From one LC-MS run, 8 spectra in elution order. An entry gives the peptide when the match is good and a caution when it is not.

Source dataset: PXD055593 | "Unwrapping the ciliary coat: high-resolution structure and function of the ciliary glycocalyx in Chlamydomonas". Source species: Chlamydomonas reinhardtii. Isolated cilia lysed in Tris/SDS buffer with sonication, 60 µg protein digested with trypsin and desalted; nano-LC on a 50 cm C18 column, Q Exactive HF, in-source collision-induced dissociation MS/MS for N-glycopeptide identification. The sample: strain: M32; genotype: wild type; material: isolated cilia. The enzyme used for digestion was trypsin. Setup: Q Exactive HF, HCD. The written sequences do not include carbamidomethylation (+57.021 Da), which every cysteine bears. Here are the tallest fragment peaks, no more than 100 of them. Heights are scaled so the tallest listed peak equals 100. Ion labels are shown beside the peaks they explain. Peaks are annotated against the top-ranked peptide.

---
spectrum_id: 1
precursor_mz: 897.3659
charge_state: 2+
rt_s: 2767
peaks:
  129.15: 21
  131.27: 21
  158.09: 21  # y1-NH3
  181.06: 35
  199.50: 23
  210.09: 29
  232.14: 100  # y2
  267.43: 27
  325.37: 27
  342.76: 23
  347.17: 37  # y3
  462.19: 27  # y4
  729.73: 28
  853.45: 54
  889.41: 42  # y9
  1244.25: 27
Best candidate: ESGASGEGGGDALAGDDDGR as its M+1 isotope
How sure: uncertain, 60%
Measured neutral mass: 1792.717 Da (M+1 peak)

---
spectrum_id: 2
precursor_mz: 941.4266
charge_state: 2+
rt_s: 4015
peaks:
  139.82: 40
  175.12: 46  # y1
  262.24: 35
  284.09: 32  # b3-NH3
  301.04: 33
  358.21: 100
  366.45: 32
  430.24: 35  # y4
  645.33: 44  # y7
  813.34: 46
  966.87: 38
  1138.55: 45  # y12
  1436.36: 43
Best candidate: QDGGDEAAVAAHDAGSSPAR
How sure: uncertain, 60%
Measured neutral mass: 1880.839 Da

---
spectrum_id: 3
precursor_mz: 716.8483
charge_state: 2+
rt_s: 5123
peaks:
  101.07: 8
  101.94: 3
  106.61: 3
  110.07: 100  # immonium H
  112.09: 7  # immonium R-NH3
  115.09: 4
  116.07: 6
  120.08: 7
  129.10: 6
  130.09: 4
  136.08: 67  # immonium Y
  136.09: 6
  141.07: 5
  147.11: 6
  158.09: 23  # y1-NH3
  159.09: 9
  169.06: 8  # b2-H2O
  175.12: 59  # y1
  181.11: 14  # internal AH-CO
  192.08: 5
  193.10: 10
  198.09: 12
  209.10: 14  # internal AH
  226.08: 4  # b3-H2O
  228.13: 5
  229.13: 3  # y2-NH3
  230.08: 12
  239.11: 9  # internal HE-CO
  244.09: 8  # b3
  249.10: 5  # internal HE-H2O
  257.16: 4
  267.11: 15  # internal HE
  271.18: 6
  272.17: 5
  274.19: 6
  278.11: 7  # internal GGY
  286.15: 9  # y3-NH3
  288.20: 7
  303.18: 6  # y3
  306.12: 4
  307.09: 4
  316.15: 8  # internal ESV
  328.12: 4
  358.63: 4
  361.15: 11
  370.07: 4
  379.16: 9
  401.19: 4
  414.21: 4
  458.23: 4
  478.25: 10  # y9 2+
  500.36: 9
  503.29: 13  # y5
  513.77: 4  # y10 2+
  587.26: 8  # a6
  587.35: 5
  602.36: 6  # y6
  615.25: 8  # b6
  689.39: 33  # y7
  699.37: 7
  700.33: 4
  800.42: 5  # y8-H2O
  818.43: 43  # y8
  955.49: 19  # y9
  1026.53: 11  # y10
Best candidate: EGGYAHESVSLGAR
How sure: secure, 99%
Modifications: none
Mass error: +5.4 ppm
Backbone bonds with an ion: 9 of 13
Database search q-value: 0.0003
Measured neutral mass: 1431.682 Da
Specificity: one end was not made by the enzyme
Residues whose order the peaks leave open: E1-G3, S10-L11, G12-A13

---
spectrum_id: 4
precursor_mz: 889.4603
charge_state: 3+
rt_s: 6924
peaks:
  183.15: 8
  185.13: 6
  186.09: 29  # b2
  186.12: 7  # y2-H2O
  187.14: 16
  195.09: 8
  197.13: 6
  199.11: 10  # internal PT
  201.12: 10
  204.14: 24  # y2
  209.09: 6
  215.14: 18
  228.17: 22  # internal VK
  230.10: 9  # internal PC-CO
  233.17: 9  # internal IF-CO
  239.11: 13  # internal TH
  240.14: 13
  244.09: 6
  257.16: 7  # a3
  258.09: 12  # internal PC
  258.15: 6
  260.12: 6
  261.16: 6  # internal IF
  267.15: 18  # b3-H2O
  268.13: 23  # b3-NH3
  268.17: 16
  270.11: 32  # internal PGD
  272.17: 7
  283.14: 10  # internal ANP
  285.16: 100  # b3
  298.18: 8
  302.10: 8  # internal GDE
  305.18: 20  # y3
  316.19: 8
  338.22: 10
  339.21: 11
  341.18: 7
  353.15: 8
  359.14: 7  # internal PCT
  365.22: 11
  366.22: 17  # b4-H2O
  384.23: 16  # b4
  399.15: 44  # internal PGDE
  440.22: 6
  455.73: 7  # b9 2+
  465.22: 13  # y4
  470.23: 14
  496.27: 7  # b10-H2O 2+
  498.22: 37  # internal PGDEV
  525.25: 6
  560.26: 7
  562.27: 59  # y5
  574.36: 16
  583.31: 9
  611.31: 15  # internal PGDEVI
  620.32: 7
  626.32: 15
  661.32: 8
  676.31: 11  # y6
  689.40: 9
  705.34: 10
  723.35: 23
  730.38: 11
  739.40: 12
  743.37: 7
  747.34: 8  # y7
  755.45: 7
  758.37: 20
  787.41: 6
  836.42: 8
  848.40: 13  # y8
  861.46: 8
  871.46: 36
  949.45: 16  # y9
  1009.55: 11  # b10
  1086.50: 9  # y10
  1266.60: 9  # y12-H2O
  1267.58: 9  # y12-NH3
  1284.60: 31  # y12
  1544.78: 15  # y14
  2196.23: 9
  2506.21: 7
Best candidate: QGVVKPGDEVIFLPTHTTANPCTGK
How sure: secure, 99%
Modifications: only the fixed ones
Mass error: +2.1 ppm
Backbone bonds with an ion: 16 of 24
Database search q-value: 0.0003
Measured neutral mass: 2665.359 Da
Specificity: one end was not made by the enzyme
Residues whose order the peaks leave open: Q1-G2, K5-E9, F12-L13, P14-T15, G24-K25

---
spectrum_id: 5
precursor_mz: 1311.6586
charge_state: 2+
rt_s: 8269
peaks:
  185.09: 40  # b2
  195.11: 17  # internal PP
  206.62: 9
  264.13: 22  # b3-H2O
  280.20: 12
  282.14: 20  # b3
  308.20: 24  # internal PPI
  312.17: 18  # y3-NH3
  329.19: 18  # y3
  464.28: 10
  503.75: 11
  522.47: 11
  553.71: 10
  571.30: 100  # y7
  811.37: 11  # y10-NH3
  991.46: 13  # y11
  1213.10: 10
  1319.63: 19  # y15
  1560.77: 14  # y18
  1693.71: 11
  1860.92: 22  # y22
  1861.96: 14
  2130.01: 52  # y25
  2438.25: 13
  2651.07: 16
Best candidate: SPPPIPGDAAASAGLGLSAYAADGGGAPGR as its M+1 isotope
How sure: probable, 90%
Modifications: none
Backbone bonds with an ion: 9 of 29
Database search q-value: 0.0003
Measured neutral mass: 2621.303 Da (M+1 peak)
Residues whose order the peaks leave open: S1-P2, P4-I5, P6-D8, A9-S12, A13-L15, G16-A19, Y20-D23, G24-A27, P28-R30

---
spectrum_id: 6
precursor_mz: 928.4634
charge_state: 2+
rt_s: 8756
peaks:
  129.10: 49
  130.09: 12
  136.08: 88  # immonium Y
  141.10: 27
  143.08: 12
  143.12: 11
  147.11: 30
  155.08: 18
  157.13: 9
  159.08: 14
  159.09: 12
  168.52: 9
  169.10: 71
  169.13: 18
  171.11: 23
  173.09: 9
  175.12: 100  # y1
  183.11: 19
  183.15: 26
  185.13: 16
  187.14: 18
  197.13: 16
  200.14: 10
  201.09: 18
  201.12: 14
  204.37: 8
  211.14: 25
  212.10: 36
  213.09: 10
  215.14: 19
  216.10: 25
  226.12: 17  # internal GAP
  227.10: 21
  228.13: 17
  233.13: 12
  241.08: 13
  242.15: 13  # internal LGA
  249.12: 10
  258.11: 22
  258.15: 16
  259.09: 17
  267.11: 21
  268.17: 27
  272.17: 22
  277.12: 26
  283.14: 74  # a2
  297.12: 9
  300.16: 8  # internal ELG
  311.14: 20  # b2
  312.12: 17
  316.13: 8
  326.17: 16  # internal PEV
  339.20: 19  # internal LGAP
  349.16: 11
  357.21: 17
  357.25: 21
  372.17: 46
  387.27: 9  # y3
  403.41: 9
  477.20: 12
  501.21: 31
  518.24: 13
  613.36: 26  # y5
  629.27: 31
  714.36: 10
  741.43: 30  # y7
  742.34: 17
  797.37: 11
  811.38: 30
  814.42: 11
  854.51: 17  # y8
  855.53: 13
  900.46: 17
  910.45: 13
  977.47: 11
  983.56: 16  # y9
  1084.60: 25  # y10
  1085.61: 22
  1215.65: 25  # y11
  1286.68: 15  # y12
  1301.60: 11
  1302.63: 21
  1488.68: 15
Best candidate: YFEEAMTELGAPEVLR as its M+1 isotope
How sure: secure, 99%
Modifications: none
Backbone bonds with an ion: 10 of 15
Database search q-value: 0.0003
Measured neutral mass: 1854.912 Da (M+1 peak)
Residues whose order the peaks leave open: Y1-F2, G10-A11, P12-E13, V14-L15

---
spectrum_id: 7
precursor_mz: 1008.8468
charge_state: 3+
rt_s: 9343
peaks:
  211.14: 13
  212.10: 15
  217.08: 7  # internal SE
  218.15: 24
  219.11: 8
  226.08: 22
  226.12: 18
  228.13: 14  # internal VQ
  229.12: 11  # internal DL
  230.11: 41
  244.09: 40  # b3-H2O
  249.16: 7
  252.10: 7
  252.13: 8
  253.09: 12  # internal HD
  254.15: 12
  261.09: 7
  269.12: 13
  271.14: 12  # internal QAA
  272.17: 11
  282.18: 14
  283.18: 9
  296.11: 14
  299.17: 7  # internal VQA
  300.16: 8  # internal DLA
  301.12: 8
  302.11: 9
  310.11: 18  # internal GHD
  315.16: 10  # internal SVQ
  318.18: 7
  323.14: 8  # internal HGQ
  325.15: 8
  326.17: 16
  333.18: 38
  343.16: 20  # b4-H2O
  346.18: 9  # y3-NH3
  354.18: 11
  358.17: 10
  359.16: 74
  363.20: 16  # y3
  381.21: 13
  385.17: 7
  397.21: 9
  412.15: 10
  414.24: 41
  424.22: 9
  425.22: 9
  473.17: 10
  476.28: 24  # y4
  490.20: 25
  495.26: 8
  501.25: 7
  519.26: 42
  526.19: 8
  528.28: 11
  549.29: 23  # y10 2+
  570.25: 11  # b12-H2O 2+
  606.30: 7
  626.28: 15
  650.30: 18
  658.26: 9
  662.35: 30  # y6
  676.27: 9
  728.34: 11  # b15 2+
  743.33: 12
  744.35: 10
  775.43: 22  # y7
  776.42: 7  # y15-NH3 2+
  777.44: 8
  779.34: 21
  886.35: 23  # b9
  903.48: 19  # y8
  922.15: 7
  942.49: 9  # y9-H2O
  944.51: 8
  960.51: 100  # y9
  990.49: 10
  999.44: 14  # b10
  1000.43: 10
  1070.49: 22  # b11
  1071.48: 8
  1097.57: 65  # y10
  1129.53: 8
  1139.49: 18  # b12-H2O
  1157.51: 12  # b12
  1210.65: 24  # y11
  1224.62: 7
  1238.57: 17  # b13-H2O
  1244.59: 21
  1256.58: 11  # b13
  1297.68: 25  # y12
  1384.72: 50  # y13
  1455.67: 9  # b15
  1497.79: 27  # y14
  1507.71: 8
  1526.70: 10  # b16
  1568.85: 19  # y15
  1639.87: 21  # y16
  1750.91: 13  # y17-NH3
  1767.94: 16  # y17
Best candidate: SSSVSEGHDLASVQAALSSLHGQLGELSTR as its M+1 isotope
How sure: secure, 99%
Modifications: none
Backbone bonds with an ion: 18 of 29
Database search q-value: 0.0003
Measured neutral mass: 3023.519 Da (M+1 peak)
Residues whose order the peaks leave open: S1-D9, G25-E26, S28-R30

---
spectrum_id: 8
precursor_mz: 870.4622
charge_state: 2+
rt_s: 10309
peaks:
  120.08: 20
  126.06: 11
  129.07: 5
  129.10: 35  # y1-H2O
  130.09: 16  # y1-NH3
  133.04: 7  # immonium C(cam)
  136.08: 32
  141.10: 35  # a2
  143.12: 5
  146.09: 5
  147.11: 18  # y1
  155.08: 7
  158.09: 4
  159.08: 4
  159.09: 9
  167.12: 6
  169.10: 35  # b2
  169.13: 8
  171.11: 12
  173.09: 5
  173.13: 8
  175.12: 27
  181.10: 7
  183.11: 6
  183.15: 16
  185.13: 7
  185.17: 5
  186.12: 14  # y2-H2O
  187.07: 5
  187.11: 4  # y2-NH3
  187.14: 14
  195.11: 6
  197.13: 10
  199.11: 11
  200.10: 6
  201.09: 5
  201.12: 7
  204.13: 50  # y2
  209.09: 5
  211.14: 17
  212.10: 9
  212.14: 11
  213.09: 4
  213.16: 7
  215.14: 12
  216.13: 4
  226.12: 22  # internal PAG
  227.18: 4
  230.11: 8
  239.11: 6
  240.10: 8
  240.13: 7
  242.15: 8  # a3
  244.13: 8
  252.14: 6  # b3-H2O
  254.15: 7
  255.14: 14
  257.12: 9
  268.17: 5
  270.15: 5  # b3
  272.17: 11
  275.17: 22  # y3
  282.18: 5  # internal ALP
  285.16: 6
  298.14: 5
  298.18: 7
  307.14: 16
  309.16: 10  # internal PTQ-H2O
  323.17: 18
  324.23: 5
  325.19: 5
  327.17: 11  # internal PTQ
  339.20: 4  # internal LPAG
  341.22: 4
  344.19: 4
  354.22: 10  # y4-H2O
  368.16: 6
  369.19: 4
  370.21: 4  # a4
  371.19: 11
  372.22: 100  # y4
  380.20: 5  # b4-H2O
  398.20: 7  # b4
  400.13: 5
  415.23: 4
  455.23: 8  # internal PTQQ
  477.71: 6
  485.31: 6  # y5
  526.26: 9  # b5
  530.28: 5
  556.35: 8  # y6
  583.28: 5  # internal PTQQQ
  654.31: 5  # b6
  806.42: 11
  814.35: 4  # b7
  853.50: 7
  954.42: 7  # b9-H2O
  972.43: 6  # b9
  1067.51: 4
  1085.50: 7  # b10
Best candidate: APTQQQCASLVALPAGK
How sure: secure, 99%
Modifications: only the fixed ones
Mass error: +3.6 ppm
Backbone bonds with an ion: 14 of 16
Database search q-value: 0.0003
Measured neutral mass: 1738.910 Da
Specificity: one end was not made by the enzyme
Residues whose order the peaks leave open: A1-P2, A8-S9